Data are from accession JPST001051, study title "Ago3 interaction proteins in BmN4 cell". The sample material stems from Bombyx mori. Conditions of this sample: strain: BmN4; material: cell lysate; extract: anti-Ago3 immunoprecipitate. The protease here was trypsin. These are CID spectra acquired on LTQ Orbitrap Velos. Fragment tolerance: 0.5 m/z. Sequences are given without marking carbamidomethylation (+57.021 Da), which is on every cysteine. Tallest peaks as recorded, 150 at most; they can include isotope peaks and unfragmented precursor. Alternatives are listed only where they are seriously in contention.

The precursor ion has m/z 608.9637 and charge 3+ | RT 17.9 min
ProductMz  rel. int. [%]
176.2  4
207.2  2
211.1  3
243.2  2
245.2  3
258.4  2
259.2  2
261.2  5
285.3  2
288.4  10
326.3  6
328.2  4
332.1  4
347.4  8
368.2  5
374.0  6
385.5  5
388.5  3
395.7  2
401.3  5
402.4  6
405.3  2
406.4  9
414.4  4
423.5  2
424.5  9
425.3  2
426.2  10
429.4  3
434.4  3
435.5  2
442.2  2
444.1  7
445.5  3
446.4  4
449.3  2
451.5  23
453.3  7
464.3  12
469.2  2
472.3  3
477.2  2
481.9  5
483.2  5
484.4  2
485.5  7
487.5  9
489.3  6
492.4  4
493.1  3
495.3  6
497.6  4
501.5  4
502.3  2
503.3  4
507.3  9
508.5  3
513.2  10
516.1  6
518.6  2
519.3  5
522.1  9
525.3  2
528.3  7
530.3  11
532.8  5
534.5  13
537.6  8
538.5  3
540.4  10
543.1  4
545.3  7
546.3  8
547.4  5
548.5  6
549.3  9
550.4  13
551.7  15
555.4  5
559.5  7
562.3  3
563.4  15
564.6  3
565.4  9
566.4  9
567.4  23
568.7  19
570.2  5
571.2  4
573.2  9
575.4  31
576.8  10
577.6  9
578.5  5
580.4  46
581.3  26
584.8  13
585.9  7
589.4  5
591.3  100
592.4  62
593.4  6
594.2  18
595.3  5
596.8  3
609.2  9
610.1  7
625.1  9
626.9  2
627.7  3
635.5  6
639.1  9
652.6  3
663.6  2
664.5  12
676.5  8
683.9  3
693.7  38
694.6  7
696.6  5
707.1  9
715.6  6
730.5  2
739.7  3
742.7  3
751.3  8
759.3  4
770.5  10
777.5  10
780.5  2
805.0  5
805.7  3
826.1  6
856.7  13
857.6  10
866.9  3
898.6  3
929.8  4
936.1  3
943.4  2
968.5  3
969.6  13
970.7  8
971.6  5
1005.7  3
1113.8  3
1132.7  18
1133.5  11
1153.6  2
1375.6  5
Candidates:
- TDTTGTSSFAYLEYIR (0.99)
PTMs: none
Chemical formula: C81H121N19O29
Precursor error: +6.3 ppm
Intensity explained: 19%
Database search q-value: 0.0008
Taxon: Bombyx mori
Neutral mass: 1823.869 Da
Fragment ions:
288.4	y2+
451.5	y3+
580.4	y4+
693.7	y5+
856.7	y6+
625.1	y10++
664.5	b7+
898.6	b9+
969.6	b10+
1132.7	b11+
563.4	y4-NH3+
676.5	y5-NH3+
564.6	y4-NH3+ isotope
694.6	y5+ isotope
970.7	b10+ isotope